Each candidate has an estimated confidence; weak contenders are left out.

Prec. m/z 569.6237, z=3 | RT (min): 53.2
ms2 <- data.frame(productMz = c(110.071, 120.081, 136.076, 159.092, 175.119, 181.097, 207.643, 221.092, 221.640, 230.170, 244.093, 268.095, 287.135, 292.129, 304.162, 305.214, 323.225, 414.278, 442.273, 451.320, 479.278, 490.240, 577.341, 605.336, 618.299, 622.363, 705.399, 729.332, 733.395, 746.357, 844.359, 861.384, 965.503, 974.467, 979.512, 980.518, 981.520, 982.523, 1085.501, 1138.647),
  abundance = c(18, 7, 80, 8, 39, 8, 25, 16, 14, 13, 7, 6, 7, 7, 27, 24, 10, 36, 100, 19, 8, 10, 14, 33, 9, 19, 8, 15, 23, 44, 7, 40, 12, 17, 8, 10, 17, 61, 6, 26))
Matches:
1. [+304.2071]-HYQIN[+0.9840]QQWER [very high, 99%]
Calculated monoisotopic mass: 1705.8497 Da
Matched intensity: 69%
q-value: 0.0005
From protein: Fibronectin (Fn1, P11276)
Residues: 59-68
Neutral mass: 1705.849 Da
Order taken from the database: none
Matched peaks:
m/z 110.071: H immonium
m/z 136.076: Y immonium
m/z 159.092: W immonium
m/z 175.119: y1+
m/z 221.640: b1++
m/z 244.093: internal N[+0.9840]Q
m/z 287.135: y2-NH3+
m/z 292.129: internal YQ
m/z 304.162: y2+
m/z 305.214: tag ion
m/z 414.278: a1+
m/z 442.273: b1+
m/z 490.240: y3+
m/z 577.341: a2+
m/z 605.336: b2+
m/z 618.299: y4+
m/z 705.399: a3+
m/z 729.332: y5-NH3+
m/z 733.395: b3+
m/z 746.357: y5+
m/z 844.359: y6-NH3+
m/z 861.384: y6+
m/z 974.467: y7+
m/z 1085.501: y8-NH3+

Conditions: The origin of the sample is Mus musculus. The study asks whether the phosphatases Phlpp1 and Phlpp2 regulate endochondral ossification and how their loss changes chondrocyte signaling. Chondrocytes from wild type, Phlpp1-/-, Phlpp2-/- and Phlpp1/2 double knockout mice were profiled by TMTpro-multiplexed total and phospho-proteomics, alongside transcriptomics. Sample details: material: chondrocytes; extract: total protein (unenriched); fraction: 08. The digestion used trypsin. Run on Orbitrap Fusion Lumos.